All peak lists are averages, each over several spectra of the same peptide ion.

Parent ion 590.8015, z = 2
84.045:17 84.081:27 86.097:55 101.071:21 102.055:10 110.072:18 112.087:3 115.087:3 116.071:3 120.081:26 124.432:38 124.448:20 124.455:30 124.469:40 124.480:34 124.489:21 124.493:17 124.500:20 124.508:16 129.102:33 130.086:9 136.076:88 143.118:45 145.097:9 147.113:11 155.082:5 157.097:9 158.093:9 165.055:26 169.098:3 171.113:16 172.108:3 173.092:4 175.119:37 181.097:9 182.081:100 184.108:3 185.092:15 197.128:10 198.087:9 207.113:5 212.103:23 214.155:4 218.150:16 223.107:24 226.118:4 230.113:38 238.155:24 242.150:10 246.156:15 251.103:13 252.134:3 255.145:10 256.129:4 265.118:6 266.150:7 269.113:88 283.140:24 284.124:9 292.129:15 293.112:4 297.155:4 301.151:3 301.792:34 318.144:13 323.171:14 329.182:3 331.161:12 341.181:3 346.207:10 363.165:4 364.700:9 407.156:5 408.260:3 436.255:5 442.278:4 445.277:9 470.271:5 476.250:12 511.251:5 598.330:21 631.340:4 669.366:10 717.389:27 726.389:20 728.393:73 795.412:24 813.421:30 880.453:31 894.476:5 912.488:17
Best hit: KGGNIGAAGSVSY
Match confidence: 99%
Modifications: none
Calculated monoisotopic mass: 1179.5884 Da
Matched intensity: 33%
Source protein: Probable transcriptional regulatory protein YeeN (yeeN, P0A8A2)
Protein's organism: Escherichia coli
Fragment ions: 84.081: immonium K-NH3, 86.097: immonium L/I, 136.076: immonium Y, 169.098: b2-NH3+, 182.081: y1+, 226.118: b3-NH3+, 242.150: internal IGA, 251.103: y2-H2O+, 255.145: b6-H2O++, 269.113: y2+, 331.161: internal GSVS, 442.278: a5+, 470.271: b5+, 598.330: b7+, 669.366: b8+, 726.389: b9+, 795.412: b10-H2O+, 813.421: b10+, 894.476: b11-H2O+, 912.488: b11+

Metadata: Taxon: Escherichia coli. Fragmentation | HCD.